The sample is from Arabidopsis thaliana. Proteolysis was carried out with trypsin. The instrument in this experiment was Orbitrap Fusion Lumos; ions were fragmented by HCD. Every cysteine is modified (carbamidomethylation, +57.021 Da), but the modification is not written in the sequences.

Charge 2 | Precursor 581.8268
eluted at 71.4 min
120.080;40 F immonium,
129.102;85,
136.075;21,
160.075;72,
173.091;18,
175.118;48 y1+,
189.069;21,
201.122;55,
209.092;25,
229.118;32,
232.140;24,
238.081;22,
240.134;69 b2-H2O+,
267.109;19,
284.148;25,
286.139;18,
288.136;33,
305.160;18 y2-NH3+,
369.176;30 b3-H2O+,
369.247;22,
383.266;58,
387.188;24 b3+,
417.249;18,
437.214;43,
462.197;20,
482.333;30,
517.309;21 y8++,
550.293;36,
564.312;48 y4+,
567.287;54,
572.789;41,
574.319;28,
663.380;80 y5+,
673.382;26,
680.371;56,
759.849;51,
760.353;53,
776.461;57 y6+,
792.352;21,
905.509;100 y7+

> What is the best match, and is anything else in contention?
EKEIVELFR
Est. probability: 0.99

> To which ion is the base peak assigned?
m/z 905.509 = y7+; the last 7 residues (EIVELFR), charge 1+.

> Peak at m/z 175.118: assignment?
The peak at m/z 175.118 comes from y1+, that is, the last residue (R), charge 1+.

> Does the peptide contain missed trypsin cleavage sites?
Yes, 1: after K2.